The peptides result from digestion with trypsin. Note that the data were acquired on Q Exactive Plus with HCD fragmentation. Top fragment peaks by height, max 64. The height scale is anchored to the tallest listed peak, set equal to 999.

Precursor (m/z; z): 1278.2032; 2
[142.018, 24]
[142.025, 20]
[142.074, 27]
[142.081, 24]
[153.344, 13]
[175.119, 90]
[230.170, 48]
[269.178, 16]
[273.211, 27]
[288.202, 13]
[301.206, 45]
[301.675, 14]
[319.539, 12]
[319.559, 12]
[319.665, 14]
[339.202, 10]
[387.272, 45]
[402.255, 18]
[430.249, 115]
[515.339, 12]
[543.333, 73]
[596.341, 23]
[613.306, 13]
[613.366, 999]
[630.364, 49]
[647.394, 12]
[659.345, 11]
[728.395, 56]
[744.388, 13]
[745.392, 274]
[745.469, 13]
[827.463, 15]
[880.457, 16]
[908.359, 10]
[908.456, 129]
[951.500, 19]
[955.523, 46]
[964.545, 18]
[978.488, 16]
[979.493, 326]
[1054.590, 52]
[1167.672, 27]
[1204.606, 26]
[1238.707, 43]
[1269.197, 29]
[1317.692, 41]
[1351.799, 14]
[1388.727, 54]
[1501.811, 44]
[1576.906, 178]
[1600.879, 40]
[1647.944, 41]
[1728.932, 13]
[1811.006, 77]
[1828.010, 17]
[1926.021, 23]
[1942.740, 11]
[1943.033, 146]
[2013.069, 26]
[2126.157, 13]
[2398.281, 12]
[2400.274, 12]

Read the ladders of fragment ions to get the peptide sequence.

The precursor's neutral mass is 2554.392 Da, given m/z 1278.2032 and charge 2+.

For the y series, read from the C-terminus and start from water plus a proton (19.018):
y1 175.119: +156.101 = R
y2 288.202: +113.083 = L/I
y3 387.272: +99.070 = V
y5 613.366: +226.094 = a gap that may be E + P (this step gives no order)
y6 728.395: +115.029 = D
y7 827.463: +99.068 = V
y8 955.523: +128.060 = Q
y9 1054.590: +99.067 = V
y10 1167.672: +113.082 = L/I
y11 1238.707: +71.035 = A
y12 1351.799: +113.092 = L/I
y14 1576.906: +225.107 = a gap that may be P + Q (this step gives no order)
y15 1647.944: +71.038 = A
y16 1811.006: +163.062 = Y
y17 1926.021: +115.015 = D
y18 2013.069: +87.048 = S
y19 2126.157: +113.088 = L/I
Interval from the last y ion to the full peptide (MH+): 429.24 = a gap that may be A + E, after taking off the terminal +229.16 (this step gives no order)

b ladder (N-terminus first), start = proton (1.007):
b1 301.206: +300.199 = A with the terminal +229.16
b2 430.249: +129.043 = E
b3 543.333: +113.084 = L/I
b4 630.364: +87.031 = S
b5 745.392: +115.028 = D
b6 908.456: +163.064 = Y
b7 979.493: +71.037 = A
b9 1204.606: +225.113 = a gap that may be P + Q (this step gives no order)
b10 1317.692: +113.086 = L/I
b11 1388.727: +71.035 = A
b12 1501.811: +113.084 = L/I
b13 1600.879: +99.068 = V
b14 1728.932: +128.053 = Q
b15 1828.010: +99.078 = V
b16 1943.033: +115.023 = D

So far the sequence reads [TMT6plex]-AELSDYA(225.113 Da)LALVQVD(226.094 Da)VLR, with masses in place of the unread parts. L = Leu or Ile.

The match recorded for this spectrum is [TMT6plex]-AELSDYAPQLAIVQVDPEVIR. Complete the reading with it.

The gap of 225.113 is PQ, calculated 225.111.
The gap of 226.094 is PE, calculated 226.095.
Its calculated mass is 2554.385 Da, and the precursor gives 2554.392.

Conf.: 99%
Fragment ions: y1 (175.12) | whole tag (230.17) | a1 (273.21) | y2 (288.20) | b1 (301.21) | internal PQL (339.20) | y3 (387.27) | a2 (402.26) | b2 (430.25) | a3 (515.34) | b3 (543.33) | y5-NH3 (596.34) | y5 (613.37) | b4 (630.36) | y6 (728.40) | b5 (745.39) | y7 (827.46) | a6 (880.46) | b6 (908.46) | a7 (951.50) | y8 (955.52) | b7 (979.49) | y9 (1054.59) | y10 (1167.67) | b9 (1204.61) | y11 (1238.71) | precursor-H2O^2 (1269.20) | b10 (1317.69) | y12 (1351.80) | b11 (1388.73) | b12 (1501.81) | y14 (1576.91) | b13 (1600.88) | y15 (1647.94) | b14 (1728.93) | y16 (1811.01) | b15 (1828.01) | y17 (1926.02) | b16 (1943.03) | y18 (2013.07) | y19 (2126.16)